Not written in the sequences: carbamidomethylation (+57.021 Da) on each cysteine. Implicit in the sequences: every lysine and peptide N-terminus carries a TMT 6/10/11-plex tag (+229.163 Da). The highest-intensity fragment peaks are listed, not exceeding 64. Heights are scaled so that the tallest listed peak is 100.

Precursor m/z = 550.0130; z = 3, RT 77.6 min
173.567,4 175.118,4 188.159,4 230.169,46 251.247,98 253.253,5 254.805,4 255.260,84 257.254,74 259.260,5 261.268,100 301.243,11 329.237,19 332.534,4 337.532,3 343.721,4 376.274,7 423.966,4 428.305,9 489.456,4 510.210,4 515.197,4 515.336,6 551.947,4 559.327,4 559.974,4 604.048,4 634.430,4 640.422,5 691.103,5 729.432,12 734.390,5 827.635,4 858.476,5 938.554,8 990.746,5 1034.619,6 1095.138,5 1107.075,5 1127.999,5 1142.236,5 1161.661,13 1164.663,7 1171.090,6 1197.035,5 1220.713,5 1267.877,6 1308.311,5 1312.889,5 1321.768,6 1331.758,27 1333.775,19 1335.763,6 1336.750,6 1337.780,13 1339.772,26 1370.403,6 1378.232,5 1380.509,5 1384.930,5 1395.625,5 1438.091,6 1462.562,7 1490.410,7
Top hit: VVSVDEGKK
Estimated probability: 90%
Precursor error: -0.2 ppm; Cleavages seen: 7 of 8; Protein match: Ras homolog enriched in brain (MGAL_10B022496, A0A8B6BFI8); Location: 127-135; Protein's organism: Mytilus galloprovincialis; Measured neutral mass: 1647.017 Da; Residues the ladder does not order: G7-K8
Peaks accounted for: 230.169: whole tag; 301.243: a1; 329.237: b1; 376.274: y1; 428.305: b2; 515.336: b3; 729.432: b5; 858.476: b6; 1034.619: y5; 1220.713: y7

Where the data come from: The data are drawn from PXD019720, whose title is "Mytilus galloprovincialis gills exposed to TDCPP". This sample is of Mytilus galloprovincialis origin. Experimental condition: run type: fraction series; material: gills; mixed conditions: control, solvent control (acetone) and TDCPP 10 µg/L at 7 and 28 days; extract: high pH reversed-phase peptide fraction; fraction: fraction 5. The proteins had been digested by trypsin. Data were collected on LTQ Orbitrap Elite.